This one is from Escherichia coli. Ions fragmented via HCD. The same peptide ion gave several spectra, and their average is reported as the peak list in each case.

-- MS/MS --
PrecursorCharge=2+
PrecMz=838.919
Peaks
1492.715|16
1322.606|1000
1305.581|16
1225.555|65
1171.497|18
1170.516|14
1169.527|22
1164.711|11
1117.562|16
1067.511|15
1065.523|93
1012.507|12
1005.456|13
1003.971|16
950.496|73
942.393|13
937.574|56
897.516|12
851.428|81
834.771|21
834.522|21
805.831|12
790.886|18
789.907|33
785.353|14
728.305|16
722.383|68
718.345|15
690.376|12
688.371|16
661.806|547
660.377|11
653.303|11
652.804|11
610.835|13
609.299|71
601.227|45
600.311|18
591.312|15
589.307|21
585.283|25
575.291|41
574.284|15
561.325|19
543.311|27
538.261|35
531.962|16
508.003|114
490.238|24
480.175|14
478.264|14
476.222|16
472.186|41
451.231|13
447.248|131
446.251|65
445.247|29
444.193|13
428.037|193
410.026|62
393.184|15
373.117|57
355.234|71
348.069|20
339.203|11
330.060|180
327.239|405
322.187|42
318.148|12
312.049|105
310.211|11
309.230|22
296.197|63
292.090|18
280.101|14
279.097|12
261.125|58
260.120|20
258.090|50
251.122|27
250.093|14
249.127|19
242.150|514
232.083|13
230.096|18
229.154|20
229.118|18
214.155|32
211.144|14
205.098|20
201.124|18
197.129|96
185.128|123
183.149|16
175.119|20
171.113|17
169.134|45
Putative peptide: LAGIPC(+57.02)DVEIASEFR [firm, 99%]
Elemental formula: C73H117N19O24S
Share of listed intensity explained: 64%
Bonds covered: 13 of 14
Protein: Glutamine--fructose-6-phosphate aminotransferase [isomerizing] (glmS, P17169)
Position in protein: 318-332
Residues whose order the peaks leave open: L1-A2
Ion assignments: 171.113 (int GI) | 175.119 (y1) | 183.149 (int IP-28) | 185.128 (b2) | 201.124 (int VE-28) | 211.144 (int IP) | 214.155 (a3) | 229.118 (int VE) | 230.096 (int PC(+57.02)-28) | 242.150 (b3) | 258.090 (int PC(+57.02)) | 322.187 (y2) | 327.239 (a4) | 339.203 (int AGIP) | 355.234 (b4) | 373.117 (int PC(+57.02)D) | 451.231 (y3) | 472.186 (int PC(+57.02)DV) | 538.261 (y4) | 601.227 (int PC(+57.02)DVE) | 609.299 (y5) | 652.804 (y11-18^2) | 653.303 (y11-18^2 M+1) | 661.806 (y11^2) | 718.345 (y12^2) | 722.383 (y6) | 851.428 (y7) | 950.496 (y8) | 1065.523 (y9) | 1225.555 (y10) | 1305.581 (y11-17) | 1322.606 (y11) | 1492.715 (y13)